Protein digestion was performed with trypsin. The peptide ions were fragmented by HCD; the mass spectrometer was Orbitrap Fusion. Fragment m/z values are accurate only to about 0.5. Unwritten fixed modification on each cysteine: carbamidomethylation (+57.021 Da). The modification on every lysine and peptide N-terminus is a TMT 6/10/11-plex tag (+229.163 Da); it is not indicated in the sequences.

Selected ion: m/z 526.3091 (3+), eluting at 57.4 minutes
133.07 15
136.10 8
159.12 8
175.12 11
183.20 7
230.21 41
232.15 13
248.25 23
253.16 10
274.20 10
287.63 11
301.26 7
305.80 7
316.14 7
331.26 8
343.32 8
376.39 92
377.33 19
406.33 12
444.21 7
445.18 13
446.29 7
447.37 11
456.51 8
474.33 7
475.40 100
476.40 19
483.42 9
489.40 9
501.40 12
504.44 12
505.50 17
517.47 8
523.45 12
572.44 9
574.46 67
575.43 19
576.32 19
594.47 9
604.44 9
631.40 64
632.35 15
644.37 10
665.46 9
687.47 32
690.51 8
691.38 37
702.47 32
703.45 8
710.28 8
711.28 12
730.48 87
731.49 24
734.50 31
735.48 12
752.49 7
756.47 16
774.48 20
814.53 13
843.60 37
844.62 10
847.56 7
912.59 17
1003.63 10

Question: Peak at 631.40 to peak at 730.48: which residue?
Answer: They sit 99.08 apart, and that matches valine (V) (residue mass 99.07).

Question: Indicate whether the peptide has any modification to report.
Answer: Negative.

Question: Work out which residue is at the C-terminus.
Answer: Residue: lysine (K).

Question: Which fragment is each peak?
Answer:
376.39	y1
475.40	y2
574.46	y3
734.50	y4
847.56	y5
331.26	b1
631.40	b4
730.48	b5
843.60	b6
1003.63	b7 or y7
377.33	y1+i
476.40	y2+i
575.43	y3+i
632.35	b4+i
731.49	b5+i
735.48	y4+i
844.62	b6+i

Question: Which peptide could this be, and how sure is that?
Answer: TNEGVLCVVK
Match probability: 0.99

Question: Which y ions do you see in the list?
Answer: y1, y2, y3, y4 and y5.

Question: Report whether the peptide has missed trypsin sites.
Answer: None were missed.

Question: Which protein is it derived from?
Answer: Desmocollin-1 (DSC1, Q08554), residues 411 to 420 (other genes whose proteins hold it: 1).

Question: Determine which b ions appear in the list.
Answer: b1, b4, b5 and b6.